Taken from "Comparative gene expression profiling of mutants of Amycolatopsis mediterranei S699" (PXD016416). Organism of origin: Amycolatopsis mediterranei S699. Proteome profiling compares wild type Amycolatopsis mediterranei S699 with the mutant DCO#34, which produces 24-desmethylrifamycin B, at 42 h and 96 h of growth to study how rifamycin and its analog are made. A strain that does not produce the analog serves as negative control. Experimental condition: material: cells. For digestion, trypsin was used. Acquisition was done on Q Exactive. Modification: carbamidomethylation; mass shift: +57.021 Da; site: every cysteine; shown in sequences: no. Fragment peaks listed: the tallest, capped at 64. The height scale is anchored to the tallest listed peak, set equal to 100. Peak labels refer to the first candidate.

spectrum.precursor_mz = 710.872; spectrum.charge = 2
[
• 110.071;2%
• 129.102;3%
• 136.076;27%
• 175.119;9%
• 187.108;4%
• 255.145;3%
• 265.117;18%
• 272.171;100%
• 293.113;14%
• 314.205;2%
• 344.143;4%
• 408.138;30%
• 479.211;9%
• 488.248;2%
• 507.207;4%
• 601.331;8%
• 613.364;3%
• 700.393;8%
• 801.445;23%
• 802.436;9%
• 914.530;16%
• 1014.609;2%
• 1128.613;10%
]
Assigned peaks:
136.08 imm Y
175.12 y1
255.15 y2-NH3
265.12 a2
272.17 y2
293.11 b2
314.21 int. VLT
344.14 int. EDV
408.14 b3
479.21 a4
488.25 y4
507.21 b4
601.33 y5
700.39 y6
801.45 y7
914.53 y8
1128.61 y10
Top hit: YEDVLTVLTDPR
Probability: 99%
Not ruled out: none close
Chemical formula: C63H101N15O22; Protein's organism: Amycolatopsis mediterranei; Observed mass: 1419.729 Da; Order not shown by the fragments: Y1-E2, T9-D10